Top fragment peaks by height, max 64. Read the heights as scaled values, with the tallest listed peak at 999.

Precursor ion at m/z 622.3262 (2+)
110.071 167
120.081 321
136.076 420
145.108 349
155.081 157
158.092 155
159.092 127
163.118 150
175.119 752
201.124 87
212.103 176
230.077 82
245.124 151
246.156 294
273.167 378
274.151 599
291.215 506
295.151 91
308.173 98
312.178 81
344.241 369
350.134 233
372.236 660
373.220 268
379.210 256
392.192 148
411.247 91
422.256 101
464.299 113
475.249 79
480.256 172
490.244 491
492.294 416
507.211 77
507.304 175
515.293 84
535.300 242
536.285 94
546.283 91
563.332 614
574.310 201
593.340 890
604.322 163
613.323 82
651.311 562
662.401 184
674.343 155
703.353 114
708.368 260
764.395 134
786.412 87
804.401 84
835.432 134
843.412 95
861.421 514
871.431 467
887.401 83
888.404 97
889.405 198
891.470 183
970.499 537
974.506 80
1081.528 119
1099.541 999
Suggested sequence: [iTRAQ4plex]-EVYDIAFSR
Match probability: 0.99
Mods: an iTRAQ 4-plex tag on the N-terminus
Error: +1.0 ppm
Intensity explained: 42%
Bond coverage: 7 of 8
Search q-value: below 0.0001
Species: Mus musculus
Residues the ladder does not order: F7-S8
Identified fragments:
| m/z | ion |
|---|---|
| 175.119 | y1 |
| 480.256 | y4 |
| 593.340 | y5 |
| 708.368 | y6 |
| 871.431 | y7 |
| 970.499 | y8 |
| 274.151 | b1 |
| 373.220 | b2 |
| 536.285 | b3 |
| 651.311 | b4 |
| 764.395 | b5 |
| 835.432 | b6 |
| 158.092 | y1-NH3 |
| 245.124 | y2-NH3 |
| 392.192 | y3-NH3 |
| 246.156 | a1 |
| 613.323 | p-H2O++ |
| 120.081 | imm F |
| 136.076 | imm Y |
| 145.108 | tag ion |

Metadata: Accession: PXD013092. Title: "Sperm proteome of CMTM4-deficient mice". Origin (species): Mus musculus. Sample conditions: material: sperm; itraq mix: Cmtm4 knockout and wild type. The proteins underwent trypsin digestion. Instrument of acquisition: Q Exactive.